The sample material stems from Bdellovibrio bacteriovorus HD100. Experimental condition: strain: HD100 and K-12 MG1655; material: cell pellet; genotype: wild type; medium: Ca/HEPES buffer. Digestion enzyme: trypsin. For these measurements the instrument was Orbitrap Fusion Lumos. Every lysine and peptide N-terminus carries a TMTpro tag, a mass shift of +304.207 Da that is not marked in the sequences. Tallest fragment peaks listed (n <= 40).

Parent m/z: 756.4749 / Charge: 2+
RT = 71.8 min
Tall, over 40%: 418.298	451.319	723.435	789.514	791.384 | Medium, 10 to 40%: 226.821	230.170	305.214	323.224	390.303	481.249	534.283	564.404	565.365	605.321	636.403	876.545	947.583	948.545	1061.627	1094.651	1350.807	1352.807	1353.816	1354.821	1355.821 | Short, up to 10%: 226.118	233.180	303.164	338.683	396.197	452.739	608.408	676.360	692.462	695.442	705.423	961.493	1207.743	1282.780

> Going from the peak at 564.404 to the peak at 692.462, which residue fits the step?
The match is glutamine (Q): gap 128.058, residue mass 128.059.

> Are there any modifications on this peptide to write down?
None.

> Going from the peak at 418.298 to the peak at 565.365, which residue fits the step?
Here the gap is 147.067, a match for phenylalanine (F) with its residue mass of 147.068.

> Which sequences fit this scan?
1. IFASPQIK (confidence 0.99)

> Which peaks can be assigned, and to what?
226.118  internal PQ
305.214  cleaved tag
390.303  a1+
418.298  b1+
451.319  y1+
564.404  y2+
565.365  b2+
608.408  a3+
636.403  b3+
692.462  y3+
695.442  a4+
705.423  b4-H2O+
723.435  b4+
789.514  y4+
876.545  y5+
947.583  y6+
948.545  b6+
1061.627  b7+
1094.651  y7+

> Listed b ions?
b1, b2, b3, b4, b6 and b7.